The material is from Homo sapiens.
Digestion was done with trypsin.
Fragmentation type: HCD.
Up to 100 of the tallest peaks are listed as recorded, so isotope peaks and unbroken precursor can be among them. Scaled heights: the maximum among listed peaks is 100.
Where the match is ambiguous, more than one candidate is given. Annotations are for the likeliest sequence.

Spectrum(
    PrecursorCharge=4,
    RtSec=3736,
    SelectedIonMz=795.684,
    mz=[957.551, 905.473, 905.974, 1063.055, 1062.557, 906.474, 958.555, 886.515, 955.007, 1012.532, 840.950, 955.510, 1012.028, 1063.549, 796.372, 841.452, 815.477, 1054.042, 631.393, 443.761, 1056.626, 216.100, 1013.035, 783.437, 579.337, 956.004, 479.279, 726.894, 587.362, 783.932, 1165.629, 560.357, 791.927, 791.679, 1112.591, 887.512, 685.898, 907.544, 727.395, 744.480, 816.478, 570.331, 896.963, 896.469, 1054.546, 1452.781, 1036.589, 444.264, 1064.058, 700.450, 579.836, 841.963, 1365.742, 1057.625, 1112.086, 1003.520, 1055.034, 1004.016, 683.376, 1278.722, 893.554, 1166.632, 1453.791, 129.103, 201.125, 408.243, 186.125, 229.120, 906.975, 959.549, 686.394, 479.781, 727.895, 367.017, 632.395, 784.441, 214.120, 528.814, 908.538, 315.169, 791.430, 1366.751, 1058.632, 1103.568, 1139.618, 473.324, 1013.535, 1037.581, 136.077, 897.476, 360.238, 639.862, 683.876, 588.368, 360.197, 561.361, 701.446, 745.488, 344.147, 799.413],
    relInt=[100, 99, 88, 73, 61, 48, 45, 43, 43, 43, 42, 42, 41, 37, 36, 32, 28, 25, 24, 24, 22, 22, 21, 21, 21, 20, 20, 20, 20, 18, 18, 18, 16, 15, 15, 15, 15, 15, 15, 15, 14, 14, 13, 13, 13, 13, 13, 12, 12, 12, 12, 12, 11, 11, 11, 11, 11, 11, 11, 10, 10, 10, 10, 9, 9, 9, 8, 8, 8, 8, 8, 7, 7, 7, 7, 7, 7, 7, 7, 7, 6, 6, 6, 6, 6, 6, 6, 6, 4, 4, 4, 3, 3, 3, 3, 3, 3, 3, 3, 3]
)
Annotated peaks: 360.238: y3 +GRK | 473.324: y4 +L | 560.357: y5 +S | 631.393: y6 +A | 744.480: y7 +L | 907.544: y8 +Y | 1036.589: y9 +E | 1165.629: y10 +E | 1278.722: y11 +L | 639.862: y11++ | 1365.742: y12 +S | 683.376: y12++ | 1452.781: y13 +S | 726.894: y13++ | 783.437: y14++ +L | 840.950: y15++ +D | 905.473: y16++ +E | 955.007: y17++ +V | 1012.028: y18++ +N | 1062.557: y19++ +T | 1112.086: y20++ +V | 587.362: b5 | 700.450: b6 +I | 815.477: b7 +D | 408.243: b7++ | 886.515: b8 +A | 443.761: b8++ | 957.551: b9 +A | 479.279: b9++ | 1056.626: b10 +V | 528.814: b10++ | 579.337: b11++ +T | 685.898: b13++ +NV | 129.103: y1-H2O | 896.469: y16-H2O++ | 1003.520: y18-NH3++ | 1054.042: y19-NH3++ | 1103.568: y20-NH3++ | 570.331: b5-NH3 | 893.554: b9-CH4SO | 799.413: b15-NH3++ | 791.430: precursor-NH3++++ | 186.125: internal NV-CO | 201.125: internal VT | 214.120: internal NV | 216.100: internal TN | 229.120: internal ID | 315.169: internal VTN | 344.147: internal VED | 360.197: internal VM[Oxidation]L | 136.077: immonium Y | 444.264: b8++ isotope | 479.781: b9++ isotope | 561.361: y5 isotope | 579.836: b11++ isotope | 588.368: b5 isotope | 632.395: y6 isotope | 683.876: y12++ isotope | 686.394: b13++ isotope | 727.395: y13++ isotope | 727.895: y13++ 2nd isotope | 745.488: y7 isotope | 783.932: y14++ isotope | 784.441: y14++ 2nd isotope | 791.679: precursor-NH3++++ isotope | 791.927: precursor-NH3++++ 2nd isotope | 816.478: b7 isotope | 841.452: y15++ isotope | 887.512: b8 isotope | 896.963: y16-H2O++ isotope | 905.974: y16++ isotope | 906.474: y16++ 2nd isotope | 906.975: y16++ 3rd isotope | 955.510: y17++ isotope | 956.004: y17++ 2nd isotope | 958.555: b9 isotope | 1004.016: y18-NH3++ isotope | 1012.532: y18++ isotope | 1013.035: y18++ 2nd isotope | 1013.535: y18++ 3rd isotope | 1054.546: y19-NH3++ isotope | 1057.625: b10 isotope | 1058.632: b10 2nd isotope | 1063.055: y19++ isotope | 1063.549: y19++ 2nd isotope | 1064.058: y19++ 3rd isotope | 1112.591: y20++ isotope | 1166.632: y10 isotope | 1366.751: y12 isotope | 1453.791: y13 isotope
Proposed peptides:
1) KVM[Oxidation]LVIDAAVTNVEDLSSLEEYLASLGRK (0.99)
PTMs: oxidation on M3 | Elemental formula: C139H235N35O47S | Backbone bonds with an ion: 22 of 28 | Source protein: Neuroglobin (NGB, Q9NPG2) | Position in protein: 67-95 | Residues whose order the peaks leave open: K1-V5, G27-K29